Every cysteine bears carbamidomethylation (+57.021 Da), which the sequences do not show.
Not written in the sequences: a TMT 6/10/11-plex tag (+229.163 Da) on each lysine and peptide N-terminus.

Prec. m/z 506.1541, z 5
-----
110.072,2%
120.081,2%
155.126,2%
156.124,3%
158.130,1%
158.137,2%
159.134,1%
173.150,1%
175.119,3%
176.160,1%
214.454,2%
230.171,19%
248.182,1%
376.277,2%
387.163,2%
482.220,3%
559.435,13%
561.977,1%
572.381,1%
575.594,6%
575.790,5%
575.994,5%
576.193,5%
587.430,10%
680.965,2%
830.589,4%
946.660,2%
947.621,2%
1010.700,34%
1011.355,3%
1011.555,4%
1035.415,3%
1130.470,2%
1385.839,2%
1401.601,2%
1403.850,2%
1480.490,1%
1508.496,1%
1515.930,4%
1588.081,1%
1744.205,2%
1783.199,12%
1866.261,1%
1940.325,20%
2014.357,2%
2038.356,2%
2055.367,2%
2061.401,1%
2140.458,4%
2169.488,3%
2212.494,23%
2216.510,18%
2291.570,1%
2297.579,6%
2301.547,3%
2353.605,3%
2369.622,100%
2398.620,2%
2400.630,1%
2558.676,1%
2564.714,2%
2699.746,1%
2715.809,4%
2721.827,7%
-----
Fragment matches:
376.277	y1
830.589	y3
1744.205	y8
1940.325	y10
587.430	b1
559.435	a1
230.171	intact tag
Best match: KPVGAAKKPKK
Reliability: fairly confident, 90%
Formula: C101[13C]24H218N22[15N]6O24; Theoretical neutral mass: 2525.7326 Da; Error: +0.6 ppm; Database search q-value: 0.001; Organism: Homo sapiens

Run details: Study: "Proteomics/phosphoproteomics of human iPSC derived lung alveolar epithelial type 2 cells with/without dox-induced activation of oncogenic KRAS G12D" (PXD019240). The sample originates from Homo sapiens. Sample conditions: strain: iPSC line with NKX2-1 GFP and SFTPC tdTomato reporters; material: iPSC-derived alveolar epithelial type 2 cells; genotype: doxycycline-inducible KRAS G12D in AAVS1; extract: whole proteome; tmt mix: doxycycline vs vehicle. Cleaved with trypsin. These spectra were measured on Q Exactive HF-X. Multiply charged fragments may be listed at their singly charged m/z, since the data were charge-deconvoluted.